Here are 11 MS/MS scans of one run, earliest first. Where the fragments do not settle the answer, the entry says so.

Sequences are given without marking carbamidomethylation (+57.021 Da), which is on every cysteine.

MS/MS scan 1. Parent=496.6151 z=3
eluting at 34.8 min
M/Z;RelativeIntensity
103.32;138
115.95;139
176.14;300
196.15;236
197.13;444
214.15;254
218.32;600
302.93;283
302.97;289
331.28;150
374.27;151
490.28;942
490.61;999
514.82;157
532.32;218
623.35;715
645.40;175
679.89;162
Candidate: QLGCGRAVLTQKR as its M+1 isotope
Certainty: 0.90
Explained peaks:
214.15 → a2
490.28 → prec-18^3
490.61 → prec-17^3
514.82 → y9^2
532.32 → y4
623.35 → y11^2
645.40 → y5
679.89 → y12^2

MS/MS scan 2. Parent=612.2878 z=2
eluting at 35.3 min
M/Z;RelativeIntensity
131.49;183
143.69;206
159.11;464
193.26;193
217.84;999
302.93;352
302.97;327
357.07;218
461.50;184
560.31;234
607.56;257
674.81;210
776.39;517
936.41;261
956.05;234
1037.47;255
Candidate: SVTCSEGSQLR
Certainty: 0.90
Explained peaks:
159.11 → a2
560.31 → y5
776.39 → y7
936.41 → y8
1037.47 → y9

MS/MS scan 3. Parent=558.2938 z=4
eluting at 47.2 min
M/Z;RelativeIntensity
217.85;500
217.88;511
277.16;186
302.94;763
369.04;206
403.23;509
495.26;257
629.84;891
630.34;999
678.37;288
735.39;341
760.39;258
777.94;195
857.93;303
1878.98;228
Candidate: ITSRIIRSSEDPNEDIVER as its M+1 isotope
Certainty: 0.60
Other possibilities: other 0.40
Explained peaks:
403.23 → y3
629.84 → b11^2
630.34 → b11^2+i
678.37 → b12^2
735.39 → b13^2
760.39 → y6

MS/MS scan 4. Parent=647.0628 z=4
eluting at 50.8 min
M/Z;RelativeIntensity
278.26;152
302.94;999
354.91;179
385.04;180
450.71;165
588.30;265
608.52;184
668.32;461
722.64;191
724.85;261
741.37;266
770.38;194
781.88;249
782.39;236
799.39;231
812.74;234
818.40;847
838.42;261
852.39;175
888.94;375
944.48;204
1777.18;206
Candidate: MGSSTSEKTLNICEVGTIRCANR as its M+1 isotope
Certainty: 0.90
Explained peaks:
588.30 → y10^2
668.32 → y11^2
724.85 → y12^2
741.37 → y19^3
770.38 → y20^3
781.88 → y13^2
799.39 → y21^3
818.40 → y22^3
838.42 → y14^2
888.94 → y15^2
944.48 → y16-17^2

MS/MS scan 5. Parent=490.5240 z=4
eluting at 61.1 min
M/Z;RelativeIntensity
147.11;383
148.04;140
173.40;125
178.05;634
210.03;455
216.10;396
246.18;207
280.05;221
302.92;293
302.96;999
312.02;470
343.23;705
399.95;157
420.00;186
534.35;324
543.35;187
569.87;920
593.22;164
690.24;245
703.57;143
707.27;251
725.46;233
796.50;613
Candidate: TNFDNDIALVRLKDPVK as its M+1 isotope
Certainty: 0.90
Explained peaks:
147.11 → y1
216.10 → b2
246.18 → y2
343.23 → y3
534.35 → y9^2
569.87 → y10^2
690.24 → b6-17
707.27 → b6

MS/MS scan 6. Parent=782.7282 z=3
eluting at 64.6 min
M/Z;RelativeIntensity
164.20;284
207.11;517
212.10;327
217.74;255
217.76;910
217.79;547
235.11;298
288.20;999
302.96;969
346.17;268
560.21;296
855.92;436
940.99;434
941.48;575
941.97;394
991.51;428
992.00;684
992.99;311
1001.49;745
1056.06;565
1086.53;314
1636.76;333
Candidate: SFQTGLFTAARQSTNAYPDLR as its M+2 isotope
Certainty: 0.90
Explained peaks:
207.11 → a2
235.11 → b2
288.20 → y2
940.99 → y17^2
941.48 → y17^2+i
991.51 → y18^2

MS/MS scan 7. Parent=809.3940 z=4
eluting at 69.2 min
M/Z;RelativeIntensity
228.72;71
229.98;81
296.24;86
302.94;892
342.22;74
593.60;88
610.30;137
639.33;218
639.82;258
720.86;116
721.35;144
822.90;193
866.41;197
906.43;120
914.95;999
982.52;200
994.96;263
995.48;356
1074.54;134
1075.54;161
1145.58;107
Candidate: LLQEGQALEYVCPSGFYPYPVQTRTCR as its M+2 isotope
Certainty: 0.85
Other possibilities: other 0.15
Explained peaks:
610.30 → y15^3
639.33 → y10^2
639.82 → y10^2+i
720.86 → y11^2
822.90 → y13^2
866.41 → y14^2
906.43 → y15-17^2
914.95 → y15^2
982.52 → b9
994.96 → y16^2
1145.58 → b10

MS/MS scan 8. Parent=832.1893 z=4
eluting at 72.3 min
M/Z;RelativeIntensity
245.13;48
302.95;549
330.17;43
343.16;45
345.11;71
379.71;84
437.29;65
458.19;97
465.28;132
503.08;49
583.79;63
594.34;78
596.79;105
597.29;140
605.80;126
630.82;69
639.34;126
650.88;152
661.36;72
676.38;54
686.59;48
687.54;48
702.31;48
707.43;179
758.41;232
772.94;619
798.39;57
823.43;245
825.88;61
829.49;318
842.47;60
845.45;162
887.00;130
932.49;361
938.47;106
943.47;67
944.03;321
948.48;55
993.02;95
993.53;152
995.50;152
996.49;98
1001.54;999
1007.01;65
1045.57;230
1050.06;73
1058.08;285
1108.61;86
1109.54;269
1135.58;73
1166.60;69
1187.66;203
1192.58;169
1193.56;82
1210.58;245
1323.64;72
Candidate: IITHPNFNGNTLDNDIM(ox)LIKLSSPATLNSR
Certainty: 0.90
Explained peaks:
330.17 → internal-TLD
343.16 → internal-LDN
345.11 → internal-DND
379.71 → y7^2
437.29 → a4
458.19 → internal-LDND
465.28 → b4
596.79 → b11-17^2
597.29 → b11-17^2+i
661.36 → y6
676.38 → b6
758.41 → y7
823.43 → b7
845.45 → y8
932.49 → y9
993.53 → y18-18^2
1045.57 → y10
1050.06 → y19-18^2
1166.60 → y21^2
1192.58 → b11-17

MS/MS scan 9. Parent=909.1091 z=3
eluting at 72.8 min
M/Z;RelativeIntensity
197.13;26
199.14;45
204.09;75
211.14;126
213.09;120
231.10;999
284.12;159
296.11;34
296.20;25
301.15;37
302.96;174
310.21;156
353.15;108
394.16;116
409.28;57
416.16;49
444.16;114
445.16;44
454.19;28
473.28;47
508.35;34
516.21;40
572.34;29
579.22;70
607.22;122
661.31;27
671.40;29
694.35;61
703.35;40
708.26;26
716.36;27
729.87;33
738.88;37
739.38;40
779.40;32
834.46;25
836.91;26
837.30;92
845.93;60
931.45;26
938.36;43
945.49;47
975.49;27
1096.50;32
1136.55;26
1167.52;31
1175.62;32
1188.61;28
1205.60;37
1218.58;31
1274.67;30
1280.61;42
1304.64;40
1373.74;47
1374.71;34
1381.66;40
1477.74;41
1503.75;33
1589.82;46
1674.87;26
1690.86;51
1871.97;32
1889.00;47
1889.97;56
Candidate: VVPLVYGGETKMVETALTPDACYPD
Certainty: 0.99
Explained peaks:
197.13 → internal-VP
199.14 → b2
211.14 → internal-PL
213.09 → y2-18
231.10 → y2
284.12 → internal-PDA
296.20 → b3
310.21 → internal-VPL
394.16 → y3
409.28 → b4
444.16 → internal-PDAC
473.28 → internal-PLVY
508.35 → b5
607.22 → y5-18
671.40 → b6
837.30 → y7
938.36 → y8
1274.67 → b12
1304.64 → y24-18^2
1373.74 → b13
1674.87 → b16
1871.97 → b18-17
1889.00 → b18

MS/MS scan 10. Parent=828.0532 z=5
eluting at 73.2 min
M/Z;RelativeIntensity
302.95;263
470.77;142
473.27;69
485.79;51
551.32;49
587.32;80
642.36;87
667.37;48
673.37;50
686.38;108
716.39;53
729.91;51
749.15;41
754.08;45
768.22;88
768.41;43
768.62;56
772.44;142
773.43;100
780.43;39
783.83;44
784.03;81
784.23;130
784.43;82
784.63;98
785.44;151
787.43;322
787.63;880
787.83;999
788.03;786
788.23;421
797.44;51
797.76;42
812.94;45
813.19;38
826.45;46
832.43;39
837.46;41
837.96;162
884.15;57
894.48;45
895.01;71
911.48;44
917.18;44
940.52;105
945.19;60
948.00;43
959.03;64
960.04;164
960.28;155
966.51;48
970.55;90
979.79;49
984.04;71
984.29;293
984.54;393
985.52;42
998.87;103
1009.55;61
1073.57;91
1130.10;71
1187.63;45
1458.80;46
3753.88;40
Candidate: ACIAIICELALQNPEVVALRGGLNTILKNVIDCQLSR as its M+1 isotope
Certainty: 0.55
Other possibilities: other 0.45
Explained peaks:
642.36 → b6
673.37 → y11^2
686.38 → y18^3
729.91 → y12^2
780.43 → y13^2
837.46 → y14^2
837.96 → y14^2+i
1458.80 → y12

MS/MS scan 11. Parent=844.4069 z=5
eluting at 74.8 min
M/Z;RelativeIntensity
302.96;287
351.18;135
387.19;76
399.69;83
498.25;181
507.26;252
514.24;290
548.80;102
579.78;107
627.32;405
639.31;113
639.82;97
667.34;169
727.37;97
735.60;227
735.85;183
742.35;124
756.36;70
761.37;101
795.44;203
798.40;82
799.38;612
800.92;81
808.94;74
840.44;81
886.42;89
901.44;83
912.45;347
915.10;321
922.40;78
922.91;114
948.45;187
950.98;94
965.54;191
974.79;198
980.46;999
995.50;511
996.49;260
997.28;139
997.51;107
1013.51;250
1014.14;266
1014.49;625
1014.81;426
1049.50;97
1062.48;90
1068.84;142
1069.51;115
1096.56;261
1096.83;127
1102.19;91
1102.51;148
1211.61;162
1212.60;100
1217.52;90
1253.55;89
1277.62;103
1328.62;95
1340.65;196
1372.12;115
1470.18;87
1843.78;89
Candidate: HNVYIN(deam)GITYTPVSSTNEKDMYSFLEDMGLKAFTNSK as its M+2 isotope
Certainty: 0.90
Explained peaks:
351.18 → b3
387.19 → internal-N(deam)GIT
498.25 → b9-18^2
507.26 → b9^2
514.24 → b4
548.80 → y10^2
579.78 → b10-18^2
627.32 → b5
639.31 → b11^2
667.34 → y6
727.37 → y13^2
742.35 → b6
795.44 → y7
799.38 → b7
800.92 → y14^2
912.45 → b8
915.10 → y24^3
965.54 → y9
980.46 → y26^3
995.50 → b9-18
1013.51 → b9
1014.14 → y27^3
1102.19 → y29^3
1211.61 → y11
1277.62 → b11
1328.62 → y23^2
1340.65 → y12
1372.12 → y24^2
1470.18 → y26^2

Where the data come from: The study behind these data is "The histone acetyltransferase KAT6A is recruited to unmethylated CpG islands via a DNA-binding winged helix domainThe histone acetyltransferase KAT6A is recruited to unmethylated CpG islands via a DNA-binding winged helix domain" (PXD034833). Taxonomy: Homo sapiens. The proteins were cleaved with trypsin. Acquired on Q Exactive HF with HCD.